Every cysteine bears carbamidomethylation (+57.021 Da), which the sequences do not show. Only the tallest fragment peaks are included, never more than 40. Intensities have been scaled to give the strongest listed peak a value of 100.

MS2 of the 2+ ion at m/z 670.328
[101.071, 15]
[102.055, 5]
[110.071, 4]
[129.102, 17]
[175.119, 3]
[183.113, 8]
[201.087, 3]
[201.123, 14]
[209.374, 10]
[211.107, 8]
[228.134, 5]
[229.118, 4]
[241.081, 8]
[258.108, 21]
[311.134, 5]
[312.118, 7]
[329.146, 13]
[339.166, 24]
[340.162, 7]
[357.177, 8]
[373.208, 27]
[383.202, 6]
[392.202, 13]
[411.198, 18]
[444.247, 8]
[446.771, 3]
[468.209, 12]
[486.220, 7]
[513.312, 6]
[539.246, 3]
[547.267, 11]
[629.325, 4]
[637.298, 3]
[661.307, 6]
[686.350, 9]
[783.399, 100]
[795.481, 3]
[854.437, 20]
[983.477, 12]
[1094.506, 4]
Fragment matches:
y3 +PEK: 373.208
y4 +A: 444.247
y7 +GGA: 629.325
y8 +G: 686.350
y9 +P: 783.399
y9^2+: 392.202
y10 +A: 854.437
y11 +E: 983.477
b2 +EV: 229.118
b3 +Q: 357.177
b4 +E: 486.220
y1-18: 129.102
y9-18^2+: 383.202
y12-17: 1094.506
y12-18^2+: 547.267
b2-18: 211.107
b3-18: 339.166
b4-18: 468.209
b5-18: 539.246
a1: 102.055
a2: 201.123
internal-EA: 201.087
internal-VQ: 228.134
internal-QE: 258.108
internal-QEA-18: 311.134
internal-QEA: 329.146
internal-PGGGA: 340.162
internal-PGGGAA: 411.198
imm. Q: 101.071
ID: EVQEAPGGGAAPEK - 0.99
Modified residues: none
Molecular formula: C56H90N16O22
Calculated monoisotopic mass: 1338.6416 Da
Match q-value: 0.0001
Residues the ladder does not order: E1-V2, G8-A10, P12-K14

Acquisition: Source organism: Toxoplasma gondii GT1. The sample: material: tachyzoites. The proteins underwent trypsin digestion. The measurements were made on Q Exactive.